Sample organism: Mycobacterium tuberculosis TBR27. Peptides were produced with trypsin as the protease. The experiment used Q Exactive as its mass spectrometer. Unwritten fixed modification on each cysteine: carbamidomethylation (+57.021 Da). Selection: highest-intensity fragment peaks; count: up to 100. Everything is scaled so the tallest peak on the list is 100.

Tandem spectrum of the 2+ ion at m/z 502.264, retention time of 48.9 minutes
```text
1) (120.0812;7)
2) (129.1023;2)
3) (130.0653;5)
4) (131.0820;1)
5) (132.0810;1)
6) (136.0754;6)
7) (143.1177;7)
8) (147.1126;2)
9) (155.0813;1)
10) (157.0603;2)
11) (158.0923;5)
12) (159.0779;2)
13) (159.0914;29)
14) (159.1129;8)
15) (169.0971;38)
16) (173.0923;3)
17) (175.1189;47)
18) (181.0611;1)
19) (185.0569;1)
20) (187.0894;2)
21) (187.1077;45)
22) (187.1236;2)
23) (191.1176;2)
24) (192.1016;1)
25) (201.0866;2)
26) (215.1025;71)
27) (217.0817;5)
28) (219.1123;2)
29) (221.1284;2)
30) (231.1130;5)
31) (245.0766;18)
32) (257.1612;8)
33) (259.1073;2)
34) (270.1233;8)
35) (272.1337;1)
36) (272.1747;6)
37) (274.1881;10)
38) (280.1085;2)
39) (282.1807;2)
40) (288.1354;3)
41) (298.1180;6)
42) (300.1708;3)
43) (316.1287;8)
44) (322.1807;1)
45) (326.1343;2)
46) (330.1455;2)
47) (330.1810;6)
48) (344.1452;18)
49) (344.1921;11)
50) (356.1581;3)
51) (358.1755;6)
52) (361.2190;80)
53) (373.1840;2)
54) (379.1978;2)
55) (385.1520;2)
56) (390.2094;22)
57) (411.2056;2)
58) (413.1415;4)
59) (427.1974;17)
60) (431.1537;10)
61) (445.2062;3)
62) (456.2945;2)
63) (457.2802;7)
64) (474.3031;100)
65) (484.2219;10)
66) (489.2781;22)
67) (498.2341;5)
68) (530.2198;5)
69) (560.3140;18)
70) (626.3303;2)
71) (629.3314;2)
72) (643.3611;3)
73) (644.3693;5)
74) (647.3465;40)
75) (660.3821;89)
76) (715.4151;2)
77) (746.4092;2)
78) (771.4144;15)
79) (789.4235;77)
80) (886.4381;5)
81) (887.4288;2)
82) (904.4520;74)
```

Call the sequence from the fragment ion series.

The precursor appears at m/z 502.264 with charge 2+; its neutral mass is 1002.513 Da.

y ladder, starting at 19.018 for water plus a proton, read from the C-terminus:
y1 175.1189: +156.1011 = R
y2 274.1881: +99.0692 = V
y3 361.2190: +87.0309 = S
y4 474.3031: +113.0841 = L/I
y5 660.3821: +186.0790 = W
y6 789.4235: +129.0414 = E
y7 904.4520: +115.0285 = D
MH+ exceeds the last y ion by 99.07, corresponding to V

From the N-terminus, the b series, with one proton (1.007) as its origin:
b2 215.1025: +214.0952 = a gap (could be D + V, in either order)
b3 344.1452: +129.0427 = E
b4 530.2198: +186.0746 = W

The spectrum matches VDEWISVR, whose calculated mass is 1002.513 Da. The steps do not tell L from I, so the letters chosen there are not shown by the ladders.

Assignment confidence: 99%
Interpreted peaks: y1-17 at 158.0923, immonium W at 159.0914, y1 at 175.1189, a2 at 187.1077, b2 at 215.1025, int. DE-28 at 217.0817, int. DE at 245.0766, y2-17 at 257.1612, int. WI-28 at 272.1747, y2 at 274.1881, int. EW-28 at 288.1354, int. EW-18 at 298.1180, int. WI at 300.1708, int. EW at 316.1287, y5-17^2 at 322.1807, b3-18 at 326.1343, b3 at 344.1452, y3-17 at 344.1921, y3 at 361.2190, int. DEW-18 at 413.1415, int. DEW at 431.1537, y4-18 at 456.2945, y4-17 at 457.2802, y4 at 474.3031, b4 at 530.2198, y5-17 at 643.3611, y5 at 660.3821, y6-18 at 771.4144, y6 at 789.4235, y7-18 at 886.4381, y7-17 at 887.4288, y7 at 904.4520